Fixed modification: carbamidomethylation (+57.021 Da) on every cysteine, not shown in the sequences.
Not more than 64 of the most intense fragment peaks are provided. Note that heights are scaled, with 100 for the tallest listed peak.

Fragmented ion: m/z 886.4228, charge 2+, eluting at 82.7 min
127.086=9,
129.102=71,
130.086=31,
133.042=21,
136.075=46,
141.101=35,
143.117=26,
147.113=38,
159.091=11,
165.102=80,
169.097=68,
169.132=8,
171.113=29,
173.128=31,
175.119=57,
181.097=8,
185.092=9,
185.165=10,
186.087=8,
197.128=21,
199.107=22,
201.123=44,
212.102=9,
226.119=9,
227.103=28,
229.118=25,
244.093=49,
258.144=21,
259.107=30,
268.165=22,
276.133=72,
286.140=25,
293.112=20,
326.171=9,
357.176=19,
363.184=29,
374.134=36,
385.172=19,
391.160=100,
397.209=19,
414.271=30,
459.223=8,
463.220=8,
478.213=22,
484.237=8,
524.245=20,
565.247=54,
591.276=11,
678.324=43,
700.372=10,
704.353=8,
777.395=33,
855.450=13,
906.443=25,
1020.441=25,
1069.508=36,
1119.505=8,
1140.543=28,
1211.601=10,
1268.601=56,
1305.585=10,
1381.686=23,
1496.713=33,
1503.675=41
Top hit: FQDLGAAYEVLSDSEK
Chance of being right: 99%
Could also be: nothing close
Mods: none | Chemical formula: C78H118N18O29 | Intensity explained: 62% | Backbone bonds with an ion: 13 of 15 | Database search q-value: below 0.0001 | Source protein: DnaJ homolog subfamily B member 11 (DNAJB11, Q9UBS4) | Position in protein: 67-82 | Species: Homo sapiens | Precursor neutral mass: 1770.831 Da
What each peak is:
127.086=9 none,
129.102=71 y1-H2O,
130.086=31 y1-NH3,
133.042=21 none,
136.075=46 imm(Y),
141.101=35 none,
143.117=26 LG-CO internal,
147.113=38 y1,
159.091=11 none,
165.102=80 none,
169.097=68 none,
169.132=8 none,
171.113=29 LG internal,
173.128=31 LS-CO internal,
175.119=57 none,
181.097=8 none,
185.092=9 none,
185.165=10 none,
186.087=8 none,
197.128=21 none,
199.107=22 none,
201.123=44 LS internal,
212.102=9 none,
226.119=9 none,
227.103=28 none,
229.118=25 DL internal,
244.093=49 QD internal,
258.144=21 y2-H2O,
259.107=30 b2-NH3,
268.165=22 none,
276.133=72 b2,
286.140=25 DLG internal,
293.112=20 YE internal,
326.171=9 none,
357.176=19 QDL internal,
363.184=29 y3,
374.134=36 b3-NH3,
385.172=19 none,
391.160=100 b3,
397.209=19 none,
414.271=30 none,
459.223=8 none,
463.220=8 AYEV internal,
478.213=22 y4,
484.237=8 none,
524.245=20 none,
565.247=54 y5,
591.276=11 none,
678.324=43 y6,
700.372=10 none,
704.353=8 none,
777.395=33 y7,
855.450=13 none,
906.443=25 y8,
1020.441=25 none,
1069.508=36 y9,
1119.505=8 none,
1140.543=28 y10,
1211.601=10 none,
1268.601=56 y12,
1305.585=10 none,
1381.686=23 y13,
1496.713=33 b14,
1503.675=41 none

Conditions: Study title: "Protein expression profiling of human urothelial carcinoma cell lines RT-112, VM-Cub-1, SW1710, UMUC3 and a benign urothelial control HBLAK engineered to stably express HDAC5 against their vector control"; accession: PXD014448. This one is from Homo sapiens. Conditions of this sample: strain: UM-UC-3; material: cultured cells; genotype: HDAC5 overexpression (lentiviral); health: urothelial carcinoma; medium: DMEM GlutaMAX with 10% fetal calf serum. Enzyme used for proteolysis: trypsin. The fragmentation method was HCD, and the measurements were made on Q Exactive.